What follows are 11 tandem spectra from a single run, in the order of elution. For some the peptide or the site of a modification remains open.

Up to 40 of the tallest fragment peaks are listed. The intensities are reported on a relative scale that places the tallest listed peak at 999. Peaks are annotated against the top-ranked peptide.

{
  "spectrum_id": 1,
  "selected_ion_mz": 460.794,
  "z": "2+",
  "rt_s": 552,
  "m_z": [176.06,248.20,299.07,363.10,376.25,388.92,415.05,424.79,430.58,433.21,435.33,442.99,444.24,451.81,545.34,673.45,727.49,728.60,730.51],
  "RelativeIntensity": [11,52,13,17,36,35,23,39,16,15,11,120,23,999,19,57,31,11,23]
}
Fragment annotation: no assignments
First choice: unidentified
Neutral mass: 919.573 Da

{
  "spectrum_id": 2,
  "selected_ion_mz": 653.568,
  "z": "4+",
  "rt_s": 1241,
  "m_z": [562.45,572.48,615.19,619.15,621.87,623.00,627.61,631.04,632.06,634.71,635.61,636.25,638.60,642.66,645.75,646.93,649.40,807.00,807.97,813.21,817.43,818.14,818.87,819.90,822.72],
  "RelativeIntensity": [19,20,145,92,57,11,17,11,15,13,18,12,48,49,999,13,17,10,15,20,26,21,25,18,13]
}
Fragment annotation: no assignments
First choice: not identified
Neutral mass: 2610.243 Da

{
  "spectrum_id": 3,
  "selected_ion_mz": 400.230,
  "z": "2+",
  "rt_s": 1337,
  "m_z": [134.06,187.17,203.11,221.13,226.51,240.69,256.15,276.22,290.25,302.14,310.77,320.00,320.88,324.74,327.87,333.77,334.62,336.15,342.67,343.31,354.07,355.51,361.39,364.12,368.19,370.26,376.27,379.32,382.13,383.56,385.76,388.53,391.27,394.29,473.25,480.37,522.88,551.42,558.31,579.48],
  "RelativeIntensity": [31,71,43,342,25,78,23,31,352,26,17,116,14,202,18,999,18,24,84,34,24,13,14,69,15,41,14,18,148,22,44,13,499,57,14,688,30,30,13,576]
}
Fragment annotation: no assignments
First choice: no confident match
Neutral mass: 798.445 Da

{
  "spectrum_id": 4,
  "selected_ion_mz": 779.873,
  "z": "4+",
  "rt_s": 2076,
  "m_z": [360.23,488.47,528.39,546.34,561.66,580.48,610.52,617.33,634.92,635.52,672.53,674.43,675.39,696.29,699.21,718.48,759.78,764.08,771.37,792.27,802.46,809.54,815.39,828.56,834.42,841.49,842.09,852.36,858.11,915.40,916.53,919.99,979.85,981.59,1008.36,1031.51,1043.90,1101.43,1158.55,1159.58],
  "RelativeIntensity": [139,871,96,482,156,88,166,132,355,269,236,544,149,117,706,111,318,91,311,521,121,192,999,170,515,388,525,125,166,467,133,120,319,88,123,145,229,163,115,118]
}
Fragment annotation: no assignments
First choice: unassigned
Neutral mass: 3115.463 Da

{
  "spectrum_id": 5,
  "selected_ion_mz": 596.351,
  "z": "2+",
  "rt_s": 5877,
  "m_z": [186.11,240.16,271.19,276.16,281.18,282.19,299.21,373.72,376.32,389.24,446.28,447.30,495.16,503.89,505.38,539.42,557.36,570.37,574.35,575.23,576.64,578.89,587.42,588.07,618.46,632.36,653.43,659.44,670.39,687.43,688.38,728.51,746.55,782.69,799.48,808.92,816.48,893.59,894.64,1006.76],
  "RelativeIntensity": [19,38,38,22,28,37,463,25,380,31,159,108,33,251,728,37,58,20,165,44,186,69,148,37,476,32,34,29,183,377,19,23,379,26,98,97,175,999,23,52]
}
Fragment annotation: no assignments
First choice: not identified
Neutral mass: 1190.687 Da

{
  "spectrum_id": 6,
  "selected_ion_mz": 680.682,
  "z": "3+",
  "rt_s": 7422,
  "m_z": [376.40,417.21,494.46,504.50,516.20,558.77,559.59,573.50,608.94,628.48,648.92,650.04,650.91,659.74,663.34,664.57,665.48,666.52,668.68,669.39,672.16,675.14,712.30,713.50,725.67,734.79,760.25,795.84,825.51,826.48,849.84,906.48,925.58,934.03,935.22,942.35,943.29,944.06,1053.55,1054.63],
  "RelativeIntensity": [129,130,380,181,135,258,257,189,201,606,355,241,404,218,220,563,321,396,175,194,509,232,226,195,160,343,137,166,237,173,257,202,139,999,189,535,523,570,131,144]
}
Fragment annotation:
| m/z | ion |
|---|---|
| 712.30 | y_5 |
| 825.51 | y_6 |
| 1053.55 | y_8 |
| 734.79 | y_11^2 |
| 849.84 | y_13^2 |
| 573.50 | b_3 |
| 494.46 | b_6^2 |
| 558.77 | b_7^2 |
| 795.84 | b_11^2 |
First choice: (tmt)-LTEREEEVITC(cam)FER
Confidence: 50%
Neutral mass: 2039.024 Da

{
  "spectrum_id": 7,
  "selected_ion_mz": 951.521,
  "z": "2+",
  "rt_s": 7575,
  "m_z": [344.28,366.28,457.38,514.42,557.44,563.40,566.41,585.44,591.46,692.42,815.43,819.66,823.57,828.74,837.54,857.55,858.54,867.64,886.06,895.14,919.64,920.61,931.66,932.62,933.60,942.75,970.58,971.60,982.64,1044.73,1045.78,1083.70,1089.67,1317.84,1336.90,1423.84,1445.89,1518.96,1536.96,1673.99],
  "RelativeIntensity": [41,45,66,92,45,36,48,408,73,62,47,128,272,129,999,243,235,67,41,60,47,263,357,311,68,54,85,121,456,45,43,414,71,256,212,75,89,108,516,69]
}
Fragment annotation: no assignments
First choice: unassigned
Neutral mass: 1901.027 Da

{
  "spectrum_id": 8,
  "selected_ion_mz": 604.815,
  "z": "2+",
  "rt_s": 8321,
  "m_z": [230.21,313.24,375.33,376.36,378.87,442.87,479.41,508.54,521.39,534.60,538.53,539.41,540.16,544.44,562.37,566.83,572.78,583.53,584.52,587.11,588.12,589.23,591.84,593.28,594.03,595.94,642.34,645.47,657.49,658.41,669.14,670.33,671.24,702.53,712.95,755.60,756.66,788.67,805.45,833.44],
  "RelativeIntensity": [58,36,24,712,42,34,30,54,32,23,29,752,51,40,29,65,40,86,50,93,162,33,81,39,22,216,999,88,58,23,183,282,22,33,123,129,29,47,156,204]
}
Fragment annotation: no assignments
First choice: not identified
Neutral mass: 1207.615 Da

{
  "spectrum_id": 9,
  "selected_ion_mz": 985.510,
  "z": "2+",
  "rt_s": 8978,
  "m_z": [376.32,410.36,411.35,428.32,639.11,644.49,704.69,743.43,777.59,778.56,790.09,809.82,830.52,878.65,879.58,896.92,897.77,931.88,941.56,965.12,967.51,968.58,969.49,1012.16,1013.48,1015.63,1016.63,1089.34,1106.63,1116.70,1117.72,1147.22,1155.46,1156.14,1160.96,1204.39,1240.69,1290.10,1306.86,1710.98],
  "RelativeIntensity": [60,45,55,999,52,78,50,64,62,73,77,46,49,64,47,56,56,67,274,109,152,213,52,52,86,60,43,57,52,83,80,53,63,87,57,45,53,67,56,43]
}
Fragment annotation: no assignments
First choice: no peptide assigned
Neutral mass: 1969.005 Da

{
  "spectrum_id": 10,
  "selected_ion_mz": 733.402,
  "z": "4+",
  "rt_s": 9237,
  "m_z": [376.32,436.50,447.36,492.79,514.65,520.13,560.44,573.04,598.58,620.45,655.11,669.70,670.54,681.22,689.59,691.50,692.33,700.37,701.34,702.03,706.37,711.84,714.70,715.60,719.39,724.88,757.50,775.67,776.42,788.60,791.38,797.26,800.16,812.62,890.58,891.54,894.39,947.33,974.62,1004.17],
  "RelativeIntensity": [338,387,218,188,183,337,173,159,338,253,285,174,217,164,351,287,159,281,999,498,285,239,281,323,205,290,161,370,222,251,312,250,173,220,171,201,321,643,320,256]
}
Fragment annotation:
| m/z | ion |
|---|---|
| 376.32 | y_1 |
| 447.36 | y_2 |
| 560.44 | y_3 |
| 689.59 | y_4 |
| 788.60 | y_5 |
| 520.13 | y_7^2 |
| 691.50 | y_10^2 |
| 598.58 | b_8^2 |
| 655.11 | b_9^2 |
| 711.84 | b_10^2 |
| 775.67 | b_11^2 |
| 947.33 | b_14^2 |
| 669.70 | b_15^3 |
| 791.38 | b_18^3 |
First choice: (tmt)-FQHPSTMHILQPMDIHVELAK(tmt)
Confidence: 95%
Chemical formula: C127[13C]8H214N32[15N]2O34S2 | Theoretical neutral mass: 2929.5712 Da | Bonds covered: 11 of 20 | Species: Homo sapiens | Neutral mass: 2929.579 Da

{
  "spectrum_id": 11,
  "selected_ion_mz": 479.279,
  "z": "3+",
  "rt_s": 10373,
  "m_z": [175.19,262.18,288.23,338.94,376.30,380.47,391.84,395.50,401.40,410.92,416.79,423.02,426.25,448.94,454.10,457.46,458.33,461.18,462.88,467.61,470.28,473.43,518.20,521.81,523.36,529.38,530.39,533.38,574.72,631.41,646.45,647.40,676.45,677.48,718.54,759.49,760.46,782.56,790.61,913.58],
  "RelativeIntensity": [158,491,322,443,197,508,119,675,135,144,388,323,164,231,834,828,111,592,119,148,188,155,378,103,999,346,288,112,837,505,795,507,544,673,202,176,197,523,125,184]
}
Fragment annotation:
| m/z | ion |
|---|---|
| 175.19 | y_1 |
| 288.23 | y_2 |
| 454.10 | b_5^2 |
| 518.20 | b_7^2 |
| 574.72 | b_8^2 |
| 631.41 | b_9^2 |
First choice: (tmt)-FHRVHGANIR
Confidence: 50%
Neutral mass: 1434.815 Da

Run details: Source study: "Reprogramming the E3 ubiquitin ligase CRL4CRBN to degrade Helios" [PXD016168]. Source species: Homo sapiens. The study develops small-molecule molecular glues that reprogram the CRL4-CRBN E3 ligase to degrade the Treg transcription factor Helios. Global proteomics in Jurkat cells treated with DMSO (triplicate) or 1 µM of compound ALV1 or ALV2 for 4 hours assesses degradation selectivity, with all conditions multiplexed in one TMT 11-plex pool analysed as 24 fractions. Experimental condition: run type: fraction series; strain: Jurkat; material: cells; health: T-cell acute lymphoblastic leukemia cell line; time: 4 hours; tmt channels: vehicle (DMSO) x3, ALV1 1 µM, ALV2 1 µM; fraction: 20. Digestion of the proteins employed trypsin. Instrument used: Orbitrap Fusion Lumos. Fragmentation used: CID. Fragments were measured at unit resolution, so match them within 0.5 m/z.